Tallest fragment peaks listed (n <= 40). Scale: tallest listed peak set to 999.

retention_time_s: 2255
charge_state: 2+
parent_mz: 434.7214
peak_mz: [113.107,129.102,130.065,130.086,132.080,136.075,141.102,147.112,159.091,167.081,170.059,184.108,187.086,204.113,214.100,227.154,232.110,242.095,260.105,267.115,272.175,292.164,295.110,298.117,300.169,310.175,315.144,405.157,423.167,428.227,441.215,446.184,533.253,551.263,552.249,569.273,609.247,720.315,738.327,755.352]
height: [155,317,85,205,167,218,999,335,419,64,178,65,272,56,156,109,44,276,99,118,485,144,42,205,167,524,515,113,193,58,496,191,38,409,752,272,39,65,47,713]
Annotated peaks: y1-H2O 129.102 | y1-NH3 130.086 | Imm-Y 136.075 | y1 147.112 | Imm-W 159.091 | internal QM-CO 232.110 | internal QM 260.105 | internal MY-CO 267.115 | a2 272.175 | y2-H2O 292.164 | internal MY 295.110 | b2 300.169 | y2 310.175 | internal WQ 315.144 | internal QMY 423.167 | b3 428.227 | y3 441.215 | internal WQM 446.184 | y4-H2O 551.263 | y4-NH3 552.249 | y4 569.273 | internal WQMY 609.247 | y5-NH3 738.327 | y5 755.352
Interpretation: IWQMYK
Estimated confidence: 99%
Alternative assignments: n/a
PTMs: none; Chemical formula: C42H61N9O9S; Monoisotopic mass: 867.4313 Da; Precursor mass error: -3.5 ppm; Backbone bonds with an ion: 5 of 5; Measured neutral mass: 867.428 Da; Order not fixed by the main ion series: none

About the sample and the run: Biological source: Homo sapiens. Tandem mass spectra were obtained by HCD.